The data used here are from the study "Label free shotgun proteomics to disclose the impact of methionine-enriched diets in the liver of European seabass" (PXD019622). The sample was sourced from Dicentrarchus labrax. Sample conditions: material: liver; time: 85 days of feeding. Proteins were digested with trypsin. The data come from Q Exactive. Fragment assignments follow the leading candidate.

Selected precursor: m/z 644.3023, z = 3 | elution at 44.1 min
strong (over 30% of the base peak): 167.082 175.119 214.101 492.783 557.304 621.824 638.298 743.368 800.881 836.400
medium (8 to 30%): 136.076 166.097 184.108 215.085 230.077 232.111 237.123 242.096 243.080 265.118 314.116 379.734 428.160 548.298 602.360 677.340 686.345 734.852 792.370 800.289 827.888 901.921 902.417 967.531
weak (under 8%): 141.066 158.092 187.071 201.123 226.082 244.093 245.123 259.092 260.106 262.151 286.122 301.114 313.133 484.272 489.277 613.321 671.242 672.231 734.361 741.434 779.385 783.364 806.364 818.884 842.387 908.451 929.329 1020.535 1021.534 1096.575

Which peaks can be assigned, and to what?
{"y1 +R": 175.119, "y2 +S": 262.151, "y4 +NL": 489.277, "y5 +L": 602.360, "y6++ +R": 379.734, "y8++ +PE": 492.783, "y9++ +E": 557.304, "y10++ +E": 621.824, "y11++ +E": 686.345, "y12++ +N": 743.368, "y13++ +D": 800.881, "y14++ +A": 836.400, "y15++ +M": 901.921, "b2 +QM": 260.106, "y1-NH3": 158.092, "y2-NH3": 245.123, "y6-NH3": 741.434, "y8-NH3": 967.531, "y8-NH3++": 484.272, "y9-NH3": 1096.575, "y9-H2O++": 548.298, "y11-H2O++": 677.340, "y12-H2O++": 734.361, "y12-NH3++": 734.852, "y13-NH3++": 792.370, "y14-NH3++": 827.888, "b2-H2O": 242.096, "b2-NH3": 243.080, "b3-H2O": 313.133, "b3-NH3": 314.116, "b4-H2O": 428.160, "b6-H2O": 671.242, "b6-NH3": 672.231, "b7-H2O": 800.289, "b8-H2O": 929.329, "a2": 232.111, "precursor-H2O+++": 638.298, "int AD": 187.071, "int LS": 201.123, "int NE-H2O": 226.082, "int DN": 230.077, "int NE": 244.093, "int EE": 259.092, "int ADN": 301.114, "y15++ isotope": 902.417}

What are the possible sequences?
QMADNEEEPERLNLSR (99%)

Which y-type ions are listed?
y1, y2, y4, y5, y6, y8, y9, y10, y11, y12, y13, y14 and y15.

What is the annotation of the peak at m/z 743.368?
m/z 743.368 is labelled y12++, which refers to the last 12 residues (NEEEPERLNLSR), charge 2+.

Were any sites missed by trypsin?
Yes, 1; the enzyme did not cut after R11.

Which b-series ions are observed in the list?
b2.